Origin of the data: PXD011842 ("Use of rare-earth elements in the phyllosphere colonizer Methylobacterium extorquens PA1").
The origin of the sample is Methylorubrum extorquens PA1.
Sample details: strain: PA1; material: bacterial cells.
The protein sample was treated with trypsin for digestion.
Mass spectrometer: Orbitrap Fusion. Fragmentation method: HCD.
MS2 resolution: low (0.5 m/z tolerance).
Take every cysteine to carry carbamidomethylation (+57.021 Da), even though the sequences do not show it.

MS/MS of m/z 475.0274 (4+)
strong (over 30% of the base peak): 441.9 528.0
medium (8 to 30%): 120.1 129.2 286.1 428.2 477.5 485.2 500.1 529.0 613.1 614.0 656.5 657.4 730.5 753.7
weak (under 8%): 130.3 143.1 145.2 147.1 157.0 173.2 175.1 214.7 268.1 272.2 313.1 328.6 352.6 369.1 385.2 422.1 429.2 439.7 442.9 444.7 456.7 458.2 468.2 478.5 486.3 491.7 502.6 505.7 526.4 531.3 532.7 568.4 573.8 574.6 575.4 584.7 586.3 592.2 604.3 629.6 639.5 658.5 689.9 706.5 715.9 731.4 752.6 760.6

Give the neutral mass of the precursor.
Subtract 1.00728 from the m/z and multiply the result by 4: 1896.080 Da.

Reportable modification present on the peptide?
No.

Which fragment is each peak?
- 175.1: y1
- 428.2: y3
- 441.9: y7(2+)
- 477.5: y8(2+)
- 528.0: y9(2+)
- 613.1: y11(2+)
- 129.2: b3(2+)
- 485.2: b5
- 586.3: b6
- 730.5: b8
- 656.5: y5 or y12(2+)
- 429.2: y3 iso1
- 486.3: b5 iso1
- 731.4: b8 iso1

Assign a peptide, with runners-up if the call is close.
AKGVETSGITAIILDRPR - 99%

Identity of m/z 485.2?
Ion b5 is the peak at m/z 485.2: the first 5 residues (AKGVE), charge 1+.

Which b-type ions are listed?
b3, b5, b6 and b8.